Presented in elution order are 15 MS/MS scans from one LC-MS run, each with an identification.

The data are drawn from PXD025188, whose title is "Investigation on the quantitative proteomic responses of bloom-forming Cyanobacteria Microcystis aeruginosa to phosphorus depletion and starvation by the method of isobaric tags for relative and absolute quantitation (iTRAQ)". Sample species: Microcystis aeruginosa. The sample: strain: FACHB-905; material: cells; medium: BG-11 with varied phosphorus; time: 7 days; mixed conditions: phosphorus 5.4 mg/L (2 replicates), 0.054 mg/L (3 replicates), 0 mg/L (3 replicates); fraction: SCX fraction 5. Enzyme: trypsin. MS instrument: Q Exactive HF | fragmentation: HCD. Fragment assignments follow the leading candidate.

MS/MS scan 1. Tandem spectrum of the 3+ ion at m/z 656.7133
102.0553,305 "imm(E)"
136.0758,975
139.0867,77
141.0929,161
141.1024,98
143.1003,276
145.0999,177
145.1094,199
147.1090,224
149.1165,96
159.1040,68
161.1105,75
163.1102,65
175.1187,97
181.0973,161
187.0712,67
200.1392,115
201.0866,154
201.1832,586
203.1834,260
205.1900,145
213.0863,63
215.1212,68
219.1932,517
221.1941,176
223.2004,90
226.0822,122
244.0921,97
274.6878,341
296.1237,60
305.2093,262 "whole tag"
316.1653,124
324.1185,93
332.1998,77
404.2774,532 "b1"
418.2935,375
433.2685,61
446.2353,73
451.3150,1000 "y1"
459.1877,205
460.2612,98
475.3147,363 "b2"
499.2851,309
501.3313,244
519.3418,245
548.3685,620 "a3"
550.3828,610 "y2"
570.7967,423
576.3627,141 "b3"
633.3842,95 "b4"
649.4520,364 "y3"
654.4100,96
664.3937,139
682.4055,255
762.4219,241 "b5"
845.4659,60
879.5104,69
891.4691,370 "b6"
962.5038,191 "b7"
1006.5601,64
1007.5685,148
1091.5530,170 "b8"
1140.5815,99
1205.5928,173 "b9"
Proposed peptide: [iTRAQ8plex]-VATGEEAENIVVK[iTRAQ8plex] via the M+1 peak (firm, 99%)
Backbone bonds with an ion: 12 of 12; Source protein: RND multidrug efflux transporter (MAE_36130, B0JNK5); Organism: Microcystis aeruginosa; Order taken from the database: none

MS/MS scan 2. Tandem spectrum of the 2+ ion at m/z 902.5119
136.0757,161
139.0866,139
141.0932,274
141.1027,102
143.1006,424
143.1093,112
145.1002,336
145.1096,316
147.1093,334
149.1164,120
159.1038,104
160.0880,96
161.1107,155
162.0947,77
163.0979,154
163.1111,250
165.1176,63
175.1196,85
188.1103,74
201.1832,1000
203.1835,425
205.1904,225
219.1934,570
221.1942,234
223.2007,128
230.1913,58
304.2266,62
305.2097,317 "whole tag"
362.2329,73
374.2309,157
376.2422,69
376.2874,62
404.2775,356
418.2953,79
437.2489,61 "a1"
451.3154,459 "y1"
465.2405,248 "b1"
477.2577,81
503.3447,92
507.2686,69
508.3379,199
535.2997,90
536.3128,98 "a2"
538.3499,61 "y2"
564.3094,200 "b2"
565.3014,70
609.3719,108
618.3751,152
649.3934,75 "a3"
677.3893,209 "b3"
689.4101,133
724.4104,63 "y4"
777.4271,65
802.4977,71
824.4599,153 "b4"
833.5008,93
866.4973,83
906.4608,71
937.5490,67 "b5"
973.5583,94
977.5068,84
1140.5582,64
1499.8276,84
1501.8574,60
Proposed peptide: [iTRAQ8plex]-C[Carbamidomethyl]VIFIAAGESK[iTRAQ8plex] via the M+1 peak (firm, 99%)
Backbone bonds with an ion: 8 of 10; Source protein: 6-phosphogluconolactonase (pgl, B0JSQ3); Organism: Microcystis aeruginosa; Order taken from the database: G8-E9

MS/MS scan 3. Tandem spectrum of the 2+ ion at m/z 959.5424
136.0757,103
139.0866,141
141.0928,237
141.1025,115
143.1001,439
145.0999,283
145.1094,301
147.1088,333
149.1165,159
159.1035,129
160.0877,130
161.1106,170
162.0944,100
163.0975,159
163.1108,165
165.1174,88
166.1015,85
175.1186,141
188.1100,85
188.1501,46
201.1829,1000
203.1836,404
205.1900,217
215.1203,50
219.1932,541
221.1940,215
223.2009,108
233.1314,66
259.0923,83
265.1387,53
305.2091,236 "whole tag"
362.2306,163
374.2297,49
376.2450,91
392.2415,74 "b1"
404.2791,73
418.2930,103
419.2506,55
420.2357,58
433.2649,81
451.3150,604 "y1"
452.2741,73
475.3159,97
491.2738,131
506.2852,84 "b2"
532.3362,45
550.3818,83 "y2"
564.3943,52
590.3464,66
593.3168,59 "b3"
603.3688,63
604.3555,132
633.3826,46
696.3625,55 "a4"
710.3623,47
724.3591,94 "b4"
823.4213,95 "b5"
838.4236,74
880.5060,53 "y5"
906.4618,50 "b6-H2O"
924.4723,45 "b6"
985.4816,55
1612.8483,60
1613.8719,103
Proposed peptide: [iTRAQ8plex]-SNSMVTLGC[Carbamidomethyl]LVK[iTRAQ8plex] via the M+1 peak (good, 90%)
Backbone bonds with an ion: 9 of 11; Order taken from the database: G8-L10

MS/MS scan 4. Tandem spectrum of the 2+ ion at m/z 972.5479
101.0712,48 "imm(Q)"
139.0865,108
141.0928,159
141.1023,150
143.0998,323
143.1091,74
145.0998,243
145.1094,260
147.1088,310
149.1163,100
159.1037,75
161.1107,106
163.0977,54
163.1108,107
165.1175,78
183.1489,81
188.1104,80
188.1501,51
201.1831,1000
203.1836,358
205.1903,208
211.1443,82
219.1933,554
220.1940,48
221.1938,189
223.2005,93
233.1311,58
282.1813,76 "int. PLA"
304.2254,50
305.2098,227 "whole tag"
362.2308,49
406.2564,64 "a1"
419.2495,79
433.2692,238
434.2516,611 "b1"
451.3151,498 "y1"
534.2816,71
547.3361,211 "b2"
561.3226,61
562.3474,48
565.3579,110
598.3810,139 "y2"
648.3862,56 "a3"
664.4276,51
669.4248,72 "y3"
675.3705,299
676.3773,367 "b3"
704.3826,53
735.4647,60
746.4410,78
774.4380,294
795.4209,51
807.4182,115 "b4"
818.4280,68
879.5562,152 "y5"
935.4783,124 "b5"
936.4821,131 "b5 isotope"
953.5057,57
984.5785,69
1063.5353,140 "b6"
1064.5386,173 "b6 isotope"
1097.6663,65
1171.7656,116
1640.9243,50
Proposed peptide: [iTRAQ8plex]-ELEMQQPLAFK[iTRAQ8plex] via the M+2 peak (firm, 99%)
Backbone bonds with an ion: 9 of 10; Source protein: Lysine--tRNA ligase (lysS, B0JIK2); Organism: Microcystis aeruginosa; Order taken from the database: P7-L8

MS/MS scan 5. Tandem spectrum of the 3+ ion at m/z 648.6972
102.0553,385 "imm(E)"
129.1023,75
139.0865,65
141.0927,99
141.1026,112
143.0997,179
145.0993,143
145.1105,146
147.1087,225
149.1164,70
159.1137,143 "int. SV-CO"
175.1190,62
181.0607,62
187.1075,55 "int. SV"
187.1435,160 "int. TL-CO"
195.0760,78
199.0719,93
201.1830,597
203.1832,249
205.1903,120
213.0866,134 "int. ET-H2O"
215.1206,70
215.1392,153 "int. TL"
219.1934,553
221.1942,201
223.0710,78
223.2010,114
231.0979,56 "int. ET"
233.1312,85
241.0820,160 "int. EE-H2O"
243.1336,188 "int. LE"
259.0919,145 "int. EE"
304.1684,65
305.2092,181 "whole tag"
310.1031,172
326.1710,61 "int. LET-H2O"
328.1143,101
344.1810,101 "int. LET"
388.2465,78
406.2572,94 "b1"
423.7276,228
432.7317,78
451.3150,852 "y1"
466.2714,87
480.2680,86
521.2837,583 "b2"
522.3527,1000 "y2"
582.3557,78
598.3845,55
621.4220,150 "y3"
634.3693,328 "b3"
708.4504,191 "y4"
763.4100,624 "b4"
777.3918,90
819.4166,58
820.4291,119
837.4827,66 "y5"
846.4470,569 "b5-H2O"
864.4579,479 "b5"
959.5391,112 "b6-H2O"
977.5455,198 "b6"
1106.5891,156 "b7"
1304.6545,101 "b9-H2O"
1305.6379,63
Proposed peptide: [iTRAQ8plex]-TDLETLEESVAK[iTRAQ8plex] via the M+1 peak (firm, 99%)
Backbone bonds with an ion: 11 of 11; Source protein: Adenylyl-sulfate kinase (cysC, B0JL16); Organism: Microcystis aeruginosa; Order taken from the database: none

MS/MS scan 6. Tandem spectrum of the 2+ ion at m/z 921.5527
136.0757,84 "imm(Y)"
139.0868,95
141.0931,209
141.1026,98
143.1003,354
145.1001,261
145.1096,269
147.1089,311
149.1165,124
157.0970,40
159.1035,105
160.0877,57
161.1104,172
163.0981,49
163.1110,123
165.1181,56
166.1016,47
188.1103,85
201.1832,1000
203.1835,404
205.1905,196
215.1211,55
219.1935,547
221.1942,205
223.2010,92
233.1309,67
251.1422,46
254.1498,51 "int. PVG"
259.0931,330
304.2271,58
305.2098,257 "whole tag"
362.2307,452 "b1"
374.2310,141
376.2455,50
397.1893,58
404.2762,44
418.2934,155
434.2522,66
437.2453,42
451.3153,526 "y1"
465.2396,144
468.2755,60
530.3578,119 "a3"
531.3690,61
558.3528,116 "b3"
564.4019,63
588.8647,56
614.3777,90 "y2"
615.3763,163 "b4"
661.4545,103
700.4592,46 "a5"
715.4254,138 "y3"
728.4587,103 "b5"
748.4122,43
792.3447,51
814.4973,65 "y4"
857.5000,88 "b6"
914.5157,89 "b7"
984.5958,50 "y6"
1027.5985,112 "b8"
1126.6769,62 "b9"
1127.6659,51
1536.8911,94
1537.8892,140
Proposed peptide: [iTRAQ8plex]-GPVGLEGLVTYK[iTRAQ8plex] via the M+1 peak (firm, 99%)
Backbone bonds with an ion: 10 of 11; Source protein: Gamma-glutamyl phosphate reductase (proA, B0JWW5); Organism: Microcystis aeruginosa; Order taken from the database: P2-V3

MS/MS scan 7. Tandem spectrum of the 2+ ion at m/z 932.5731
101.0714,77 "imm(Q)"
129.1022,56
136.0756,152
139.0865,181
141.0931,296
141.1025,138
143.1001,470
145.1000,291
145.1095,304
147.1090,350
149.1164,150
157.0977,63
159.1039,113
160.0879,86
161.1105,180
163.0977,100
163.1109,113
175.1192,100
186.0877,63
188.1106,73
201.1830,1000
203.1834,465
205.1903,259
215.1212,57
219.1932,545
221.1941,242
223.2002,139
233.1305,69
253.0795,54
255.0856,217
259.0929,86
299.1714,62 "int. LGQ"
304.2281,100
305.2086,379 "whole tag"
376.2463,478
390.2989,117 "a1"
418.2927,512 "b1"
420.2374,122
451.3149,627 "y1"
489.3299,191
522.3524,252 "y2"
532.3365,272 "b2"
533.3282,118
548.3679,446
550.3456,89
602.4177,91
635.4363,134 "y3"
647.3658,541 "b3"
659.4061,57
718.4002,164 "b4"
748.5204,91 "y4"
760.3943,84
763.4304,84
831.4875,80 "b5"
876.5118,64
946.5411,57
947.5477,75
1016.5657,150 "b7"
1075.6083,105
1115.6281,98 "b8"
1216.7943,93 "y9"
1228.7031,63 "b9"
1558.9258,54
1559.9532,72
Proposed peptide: [iTRAQ8plex]-INN[Deamidated]ALGQVLLAK[iTRAQ8plex] via the M+1 peak (good, 90%)
Backbone bonds with an ion: 10 of 11; Source protein: Tryptophan synthase beta chain (trpB, B0JWC0); Organism: Microcystis aeruginosa; Order taken from the database: G6-Q7

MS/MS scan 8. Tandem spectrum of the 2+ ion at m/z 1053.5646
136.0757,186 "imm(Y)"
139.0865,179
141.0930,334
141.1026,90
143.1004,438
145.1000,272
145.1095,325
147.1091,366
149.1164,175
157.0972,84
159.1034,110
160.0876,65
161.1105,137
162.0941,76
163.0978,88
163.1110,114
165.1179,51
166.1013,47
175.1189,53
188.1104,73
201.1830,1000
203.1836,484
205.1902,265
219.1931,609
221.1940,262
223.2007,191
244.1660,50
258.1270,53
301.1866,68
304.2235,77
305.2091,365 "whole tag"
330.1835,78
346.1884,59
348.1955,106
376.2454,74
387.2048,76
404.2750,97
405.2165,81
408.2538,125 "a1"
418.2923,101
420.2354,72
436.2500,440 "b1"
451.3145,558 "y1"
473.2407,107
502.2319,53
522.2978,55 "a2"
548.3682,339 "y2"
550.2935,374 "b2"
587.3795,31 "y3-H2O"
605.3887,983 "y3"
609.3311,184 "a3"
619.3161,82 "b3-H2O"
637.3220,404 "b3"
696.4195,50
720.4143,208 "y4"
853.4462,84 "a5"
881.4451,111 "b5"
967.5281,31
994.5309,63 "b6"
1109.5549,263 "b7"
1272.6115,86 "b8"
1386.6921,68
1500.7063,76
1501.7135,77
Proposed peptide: [iTRAQ8plex]-MNSPFLDYLN[Deamidated]GPK[iTRAQ8plex] via the M+1 peak (good, 90%)
Backbone bonds with an ion: 11 of 12; Source protein: Methionine synthase (metH, B0JFV5); Organism: Microcystis aeruginosa; Order taken from the database: P4-F5

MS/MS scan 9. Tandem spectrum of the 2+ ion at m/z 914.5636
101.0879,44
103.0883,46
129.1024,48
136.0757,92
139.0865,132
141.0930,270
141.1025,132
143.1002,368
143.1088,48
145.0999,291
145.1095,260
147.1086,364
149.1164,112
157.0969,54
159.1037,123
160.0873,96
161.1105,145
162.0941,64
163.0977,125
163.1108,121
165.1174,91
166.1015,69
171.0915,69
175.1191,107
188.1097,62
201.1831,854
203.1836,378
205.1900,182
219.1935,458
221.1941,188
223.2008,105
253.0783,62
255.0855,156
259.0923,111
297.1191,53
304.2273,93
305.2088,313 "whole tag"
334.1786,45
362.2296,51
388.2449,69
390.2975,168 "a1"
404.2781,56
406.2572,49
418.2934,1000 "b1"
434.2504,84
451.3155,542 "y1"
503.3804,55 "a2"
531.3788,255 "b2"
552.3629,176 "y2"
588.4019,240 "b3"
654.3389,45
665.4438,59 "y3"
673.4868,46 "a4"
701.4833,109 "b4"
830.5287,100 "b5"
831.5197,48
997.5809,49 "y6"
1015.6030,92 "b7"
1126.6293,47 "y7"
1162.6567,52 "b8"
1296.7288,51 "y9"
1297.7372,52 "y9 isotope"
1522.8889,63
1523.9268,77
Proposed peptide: [iTRAQ8plex]-LIGIEGQFITK[iTRAQ8plex] via the M+1 peak (firm, 99%)
Backbone bonds with an ion: 9 of 10; Source protein: Alanine--tRNA ligase (alaS, B0JI84); Organism: Microcystis aeruginosa; Order taken from the database: G6-Q7

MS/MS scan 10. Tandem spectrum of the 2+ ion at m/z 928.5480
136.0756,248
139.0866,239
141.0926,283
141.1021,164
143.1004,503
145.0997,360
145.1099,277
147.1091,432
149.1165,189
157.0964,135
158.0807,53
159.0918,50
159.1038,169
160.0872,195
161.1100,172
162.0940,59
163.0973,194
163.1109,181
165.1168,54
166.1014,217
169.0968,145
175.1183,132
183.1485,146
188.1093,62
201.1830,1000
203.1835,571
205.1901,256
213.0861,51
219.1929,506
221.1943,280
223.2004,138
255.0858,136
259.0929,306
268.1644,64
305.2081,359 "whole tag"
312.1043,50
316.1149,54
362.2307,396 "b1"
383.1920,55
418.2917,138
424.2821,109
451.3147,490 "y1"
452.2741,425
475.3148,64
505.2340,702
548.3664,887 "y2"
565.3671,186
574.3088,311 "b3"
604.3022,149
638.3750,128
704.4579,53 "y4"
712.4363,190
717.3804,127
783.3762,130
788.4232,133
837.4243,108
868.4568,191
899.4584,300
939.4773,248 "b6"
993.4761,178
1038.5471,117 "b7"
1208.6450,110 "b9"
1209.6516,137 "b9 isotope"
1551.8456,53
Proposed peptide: [iTRAQ8plex]-GPDFFAVLGVPK[iTRAQ8plex] via the M+1 peak (firm, 99%)
Backbone bonds with an ion: 8 of 11; Source protein: Putative restriction endonuclease domain-containing protein (MAE_32780, B0JLS6); Organism: Microcystis aeruginosa; Order taken from the database: P2-D3, F4-A6

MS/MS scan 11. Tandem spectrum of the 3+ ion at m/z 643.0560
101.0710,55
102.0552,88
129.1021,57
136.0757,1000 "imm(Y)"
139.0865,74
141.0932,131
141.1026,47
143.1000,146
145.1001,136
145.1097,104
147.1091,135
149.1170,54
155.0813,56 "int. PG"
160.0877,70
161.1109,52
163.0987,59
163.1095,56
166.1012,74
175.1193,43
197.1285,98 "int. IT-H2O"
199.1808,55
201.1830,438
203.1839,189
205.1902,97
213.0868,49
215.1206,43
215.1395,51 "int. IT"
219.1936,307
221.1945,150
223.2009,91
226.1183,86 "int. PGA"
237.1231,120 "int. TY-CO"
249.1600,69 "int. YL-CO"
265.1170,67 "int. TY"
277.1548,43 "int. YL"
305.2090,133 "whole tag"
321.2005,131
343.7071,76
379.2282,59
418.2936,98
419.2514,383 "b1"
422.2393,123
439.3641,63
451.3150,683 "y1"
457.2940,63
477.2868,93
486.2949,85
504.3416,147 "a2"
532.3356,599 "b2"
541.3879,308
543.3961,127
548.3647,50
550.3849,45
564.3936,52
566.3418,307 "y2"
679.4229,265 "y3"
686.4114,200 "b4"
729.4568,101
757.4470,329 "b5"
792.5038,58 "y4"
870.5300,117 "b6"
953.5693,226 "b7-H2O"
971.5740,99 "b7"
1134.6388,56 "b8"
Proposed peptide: [iTRAQ8plex]-NLPGAITYLLDK[iTRAQ8plex] via the M+1 peak (firm, 99%)
Backbone bonds with an ion: 10 of 11; Source protein: Regulatory protein CII (MAE_18750, B0JWL7); Organism: Microcystis aeruginosa; Order taken from the database: P3-G4

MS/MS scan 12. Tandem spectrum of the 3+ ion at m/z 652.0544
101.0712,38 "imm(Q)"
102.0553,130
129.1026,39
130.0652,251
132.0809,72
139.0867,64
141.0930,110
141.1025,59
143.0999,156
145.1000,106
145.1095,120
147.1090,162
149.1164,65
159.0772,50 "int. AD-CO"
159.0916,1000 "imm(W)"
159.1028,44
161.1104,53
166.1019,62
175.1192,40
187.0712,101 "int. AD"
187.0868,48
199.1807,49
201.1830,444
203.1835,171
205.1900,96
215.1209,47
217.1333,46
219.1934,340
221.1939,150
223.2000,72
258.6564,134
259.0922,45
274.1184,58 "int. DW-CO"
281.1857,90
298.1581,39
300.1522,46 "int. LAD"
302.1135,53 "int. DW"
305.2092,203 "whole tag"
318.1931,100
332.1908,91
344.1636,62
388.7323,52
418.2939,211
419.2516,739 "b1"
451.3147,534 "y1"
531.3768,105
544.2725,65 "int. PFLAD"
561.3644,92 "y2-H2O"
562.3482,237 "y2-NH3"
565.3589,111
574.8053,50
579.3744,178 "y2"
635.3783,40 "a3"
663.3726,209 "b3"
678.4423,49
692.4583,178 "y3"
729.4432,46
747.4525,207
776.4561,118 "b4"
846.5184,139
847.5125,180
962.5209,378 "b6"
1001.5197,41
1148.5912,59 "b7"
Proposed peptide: [iTRAQ8plex]-NPFLADWLIQK[iTRAQ8plex] via the M+1 peak (firm, 99%)
Backbone bonds with an ion: 8 of 10; Source protein: Lipid II isoglutaminyl synthase (glutamine-hydrolyzing) subunit GatD (gatD, B0JHP6); Organism: Microcystis aeruginosa; Order taken from the database: P2-F3, A5-D6

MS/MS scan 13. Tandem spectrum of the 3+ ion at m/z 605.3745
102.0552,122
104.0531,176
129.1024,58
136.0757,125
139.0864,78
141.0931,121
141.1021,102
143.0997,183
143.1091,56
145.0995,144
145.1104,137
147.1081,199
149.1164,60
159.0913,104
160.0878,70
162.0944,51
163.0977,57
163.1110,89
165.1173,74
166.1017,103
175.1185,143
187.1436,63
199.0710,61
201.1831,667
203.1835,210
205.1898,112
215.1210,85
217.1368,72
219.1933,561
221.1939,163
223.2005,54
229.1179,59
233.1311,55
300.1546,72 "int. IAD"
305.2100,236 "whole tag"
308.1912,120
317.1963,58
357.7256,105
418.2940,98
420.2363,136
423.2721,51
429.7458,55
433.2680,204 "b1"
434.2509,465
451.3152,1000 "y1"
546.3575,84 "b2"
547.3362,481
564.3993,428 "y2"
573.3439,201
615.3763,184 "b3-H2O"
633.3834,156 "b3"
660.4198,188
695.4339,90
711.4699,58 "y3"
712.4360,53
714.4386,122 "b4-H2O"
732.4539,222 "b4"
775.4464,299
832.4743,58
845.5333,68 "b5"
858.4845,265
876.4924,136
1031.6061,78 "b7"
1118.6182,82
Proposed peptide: [iTRAQ8plex]-QLSVIADAFLK[iTRAQ8plex] via the M+1 peak (firm, 99%)
Backbone bonds with an ion: 9 of 10; Source protein: Transcriptional regulator (MAE_15110, B0JUZ9); Organism: Microcystis aeruginosa; Order taken from the database: A6-D7

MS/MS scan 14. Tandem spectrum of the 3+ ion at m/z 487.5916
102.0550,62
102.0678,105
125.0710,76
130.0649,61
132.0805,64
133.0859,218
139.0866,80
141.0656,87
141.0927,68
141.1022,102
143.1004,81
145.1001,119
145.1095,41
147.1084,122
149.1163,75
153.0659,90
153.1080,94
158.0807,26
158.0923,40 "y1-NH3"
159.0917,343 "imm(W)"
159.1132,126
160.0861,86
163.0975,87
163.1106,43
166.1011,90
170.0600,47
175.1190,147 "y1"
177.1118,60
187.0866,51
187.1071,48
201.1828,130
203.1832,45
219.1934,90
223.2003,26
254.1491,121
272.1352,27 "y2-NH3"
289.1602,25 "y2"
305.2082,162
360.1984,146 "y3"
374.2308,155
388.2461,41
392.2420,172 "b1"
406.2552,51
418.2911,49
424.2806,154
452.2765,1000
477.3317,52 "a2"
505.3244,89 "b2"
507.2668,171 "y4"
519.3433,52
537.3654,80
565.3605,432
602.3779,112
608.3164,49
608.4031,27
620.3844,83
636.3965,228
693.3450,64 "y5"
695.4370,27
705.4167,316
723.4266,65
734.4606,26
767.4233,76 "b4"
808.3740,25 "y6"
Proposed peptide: [iTRAQ8plex]-SLFDWFANR via the M+1 peak (firm, 99%)
Backbone bonds with an ion: 8 of 8; Source protein: Acetyl-coenzyme A carboxylase carboxyl transferase subunit beta (accD, B0JI13); Organism: Microcystis aeruginosa; Order taken from the database: none

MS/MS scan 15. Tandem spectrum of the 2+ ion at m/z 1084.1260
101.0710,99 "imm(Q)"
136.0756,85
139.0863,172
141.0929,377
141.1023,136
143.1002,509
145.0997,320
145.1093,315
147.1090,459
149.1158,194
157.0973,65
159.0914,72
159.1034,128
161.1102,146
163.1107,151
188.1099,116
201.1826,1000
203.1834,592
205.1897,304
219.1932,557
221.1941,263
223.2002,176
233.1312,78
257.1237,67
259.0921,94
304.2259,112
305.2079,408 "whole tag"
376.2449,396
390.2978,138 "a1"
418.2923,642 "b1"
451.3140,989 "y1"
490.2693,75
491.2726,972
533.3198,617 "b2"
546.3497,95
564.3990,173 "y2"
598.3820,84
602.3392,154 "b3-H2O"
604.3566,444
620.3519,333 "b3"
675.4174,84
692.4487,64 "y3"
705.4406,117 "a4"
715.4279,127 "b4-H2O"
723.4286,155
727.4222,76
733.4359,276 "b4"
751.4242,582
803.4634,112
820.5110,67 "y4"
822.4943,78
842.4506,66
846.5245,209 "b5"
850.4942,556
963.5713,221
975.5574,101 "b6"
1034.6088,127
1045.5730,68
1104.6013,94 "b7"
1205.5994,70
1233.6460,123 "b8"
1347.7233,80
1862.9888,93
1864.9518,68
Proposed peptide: [iTRAQ8plex]-IDSIIEEELQQIK[iTRAQ8plex] via the M+1 peak (firm, 99%)
Backbone bonds with an ion: 12 of 12; Source protein: DNA gyrase subunit A (gyrA, B0JNA3); Organism: Microcystis aeruginosa; Order taken from the database: none